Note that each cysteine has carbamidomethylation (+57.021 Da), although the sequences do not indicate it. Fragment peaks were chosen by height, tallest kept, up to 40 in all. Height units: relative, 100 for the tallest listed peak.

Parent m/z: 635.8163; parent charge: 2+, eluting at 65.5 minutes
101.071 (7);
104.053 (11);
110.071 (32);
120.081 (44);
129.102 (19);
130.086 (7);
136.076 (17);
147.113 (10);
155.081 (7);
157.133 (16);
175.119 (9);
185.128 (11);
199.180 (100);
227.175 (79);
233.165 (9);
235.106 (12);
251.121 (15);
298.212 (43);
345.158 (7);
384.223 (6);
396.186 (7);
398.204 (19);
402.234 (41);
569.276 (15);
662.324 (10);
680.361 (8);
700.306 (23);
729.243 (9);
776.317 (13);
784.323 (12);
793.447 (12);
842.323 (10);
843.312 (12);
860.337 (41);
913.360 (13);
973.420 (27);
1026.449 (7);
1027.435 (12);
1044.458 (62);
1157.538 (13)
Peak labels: immonium M = 104.053, immonium H = 110.071, internal LA-CO = 157.133, internal LA = 185.128, a2 = 199.180, b2 = 227.175, b3 = 298.212, internal ALC = 345.158, y3 = 398.204, y6 = 700.306, y7-H2O = 842.323, y7-NH3 = 843.312, y7 = 860.337, y8 = 973.420, y9-H2O = 1026.449, y9-NH3 = 1027.435, y9 = 1044.458, y10 = 1157.538
Possible identities:
- ILALCMGNHEL | 0.99
Calculated mass: 1269.6210 Da
Error: -2.3 ppm
Matched intensity: 63%
Measured neutral mass: 1269.618 Da
Order not shown by the fragments: M6-N8, H9-L11

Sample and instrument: The origin of the sample is Homo sapiens. Sample conditions: material: lung tissue; clinical group: adjacent non-malignant lung tissue; method: nanoLC-MS/MS, Q Exactive Plus, data-dependent, label-free. Acquired with HCD fragmentation.